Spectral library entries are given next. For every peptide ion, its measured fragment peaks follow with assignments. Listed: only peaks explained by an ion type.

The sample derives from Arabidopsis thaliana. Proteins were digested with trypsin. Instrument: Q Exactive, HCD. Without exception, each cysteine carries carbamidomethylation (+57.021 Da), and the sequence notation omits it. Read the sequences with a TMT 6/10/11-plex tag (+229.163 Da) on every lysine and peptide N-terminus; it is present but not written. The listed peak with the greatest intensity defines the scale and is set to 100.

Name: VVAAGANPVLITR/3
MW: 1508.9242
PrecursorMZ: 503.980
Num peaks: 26
112.0864 9 imm. R-NH3
158.0920 18 y1-NH3
175.1177 54 y1
230.1687 67 tag ion
243.1084 11 internal GAN
259.1386 28 y2-NH3
276.1653 25 y2
301.2435 26 a1
310.2094 22 internal PVL
311.1730 6 internal NPV
329.2361 54 b1
349.7302 6 y6(2+)
372.2277 6 y3-NH3
389.2486 27 y3
400.3153 8 a2
428.3036 56 b2
471.3490 7 a3
499.3418 87 b3
502.3340 82 y4
570.3801 47 b4
601.4029 20 y5
627.4000 100 b5
670.4393 15 a6
698.4451 76 b6
784.4902 7 a7
812.4793 33 b7
Posterior probability: 0.99

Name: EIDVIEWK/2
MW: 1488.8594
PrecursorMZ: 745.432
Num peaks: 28
159.0908 6 imm. W
230.1690 86 tag ion
328.1834 5 internal IDV
331.2155 20 a1
359.2106 51 b1
376.2759 38 y1
441.2739 3 internal IDVI
444.2977 8 a2
472.2969 16 b2
562.3515 47 y2
569.3154 2 b3-H2O
587.3210 100 b3
658.4009 7 a4
673.3806 4 y3-H2O
686.3892 49 b4
691.3950 32 y3
736.4341 4 precursor-H2O(2+)
736.9279 4 precursor-H2O(2+) isotope
771.4801 5 a5
799.4736 31 b5
804.4781 22 y4
885.5341 2 y5-H2O
900.5168 3 a6
903.5460 22 y5
928.5142 44 b6
1018.5750 17 y6
1114.6014 7 b7
1131.6519 16 y7
Posterior probability: 0.99

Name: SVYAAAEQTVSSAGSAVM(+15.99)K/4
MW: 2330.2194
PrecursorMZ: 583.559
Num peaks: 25
136.0752 26 imm. Y
230.1696 71 tag ion
262.1603 5 y2(2+)
279.6948 9 y3-CH4SO(2+)
311.6940 15 y3(2+)
317.2011 9 b1
376.2742 90 y1
416.2685 30 b2
459.3105 97 y2-CH4SO
523.3092 85 y2
551.3425 5 a3
558.3804 36 y3-CH4SO
579.3309 50 b3
622.3769 36 y3
629.4157 12 y4-CH4SO
650.3671 98 b4
693.4130 21 y4
716.4406 7 y5-CH4SO
721.4050 100 b5
773.4698 15 y6-CH4SO
792.4393 65 b6
820.4443 5 y6-NH3
837.4669 10 y6
921.4830 40 b7
1018.5673 7 y9-CH4SO
Posterior probability: 0.99

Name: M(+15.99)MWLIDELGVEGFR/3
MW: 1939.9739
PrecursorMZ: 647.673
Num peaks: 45
112.0889 4 imm. R-NH3
120.0824 21 imm. F
157.0997 7 internal GV
158.0944 15 y1-NH3
159.0938 31 imm. W
175.1216 30 y1
201.1262 7 internal ID-CO
217.0857 7 internal DE-CO
229.1212 20 internal ID
230.1739 21 tag ion
245.0803 26 internal DE
286.1442 4 internal GVE
305.1656 7 y2-NH3
322.1931 4 y2
342.2076 4 internal LID
343.1658 3 internal GVEG
358.1674 6 internal IDE
362.1882 6 y3-NH3
377.2100 23 b1
379.2141 37 y3
415.1896 4 internal DELG
444.2515 14 b2-CH4SO
480.2589 6 a2
491.2354 7 y4-NH3
508.2553 61 b2
607.3300 15 y5
630.3340 29 b3-CH4SO
664.3510 100 y6
666.3444 18 a3
694.3340 61 b3
743.4223 32 b4-CH4SO
777.4353 27 y7
807.4219 73 b4
856.5088 8 b5-CH4SO
888.4760 5 y8-H2O
892.5069 4 a5
902.4896 3 b5-H2O
906.4768 18 y8
920.5091 9 b5
971.5432 18 b6-CH4SO
1021.5098 31 y9
1035.5260 10 b6
1100.5905 7 b7-CH4SO
1134.5977 7 y10
1164.5868 9 b7
Posterior probability: 0.98